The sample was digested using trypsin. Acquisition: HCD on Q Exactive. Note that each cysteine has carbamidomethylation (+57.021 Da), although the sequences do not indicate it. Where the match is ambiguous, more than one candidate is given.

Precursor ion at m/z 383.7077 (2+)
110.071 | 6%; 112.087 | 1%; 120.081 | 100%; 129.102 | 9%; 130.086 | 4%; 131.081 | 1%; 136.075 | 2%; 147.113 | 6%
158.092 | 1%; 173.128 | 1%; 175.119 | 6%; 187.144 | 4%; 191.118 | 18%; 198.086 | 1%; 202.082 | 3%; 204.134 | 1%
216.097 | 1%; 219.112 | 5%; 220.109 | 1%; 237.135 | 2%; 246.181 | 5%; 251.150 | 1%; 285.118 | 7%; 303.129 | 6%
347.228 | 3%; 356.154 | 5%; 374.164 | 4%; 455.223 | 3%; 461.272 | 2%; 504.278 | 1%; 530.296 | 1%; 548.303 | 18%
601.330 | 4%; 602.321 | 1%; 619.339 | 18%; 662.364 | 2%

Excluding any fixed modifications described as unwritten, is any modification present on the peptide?
None.

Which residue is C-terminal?
The residue is lysine (K).

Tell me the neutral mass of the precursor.
765.401 Da = 2 × (m/z − 1.00728).

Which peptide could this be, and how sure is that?
FASNTVK, 99%

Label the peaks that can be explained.
120.08 immonium F | 129.10 y(1)-H2O | 130.09 y(1)-NH3 | 147.11 y(1) | 191.12 a(2) | 198.09 int. NT-H2O | 202.08 int. SN | 216.10 int. NT | 219.11 b(2) | 246.18 y(2) | 285.12 int. SNT-H2O | 303.13 int. SNT | 347.23 y(3) | 374.16 int. ASNT | 461.27 y(4) | 530.30 y(5)-H2O | 548.30 y(5) | 601.33 y(6)-H2O | 619.34 y(6)

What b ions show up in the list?
b2.

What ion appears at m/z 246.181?
m/z 246.181 = y(2); the last 2 residues (VK), charge 1+.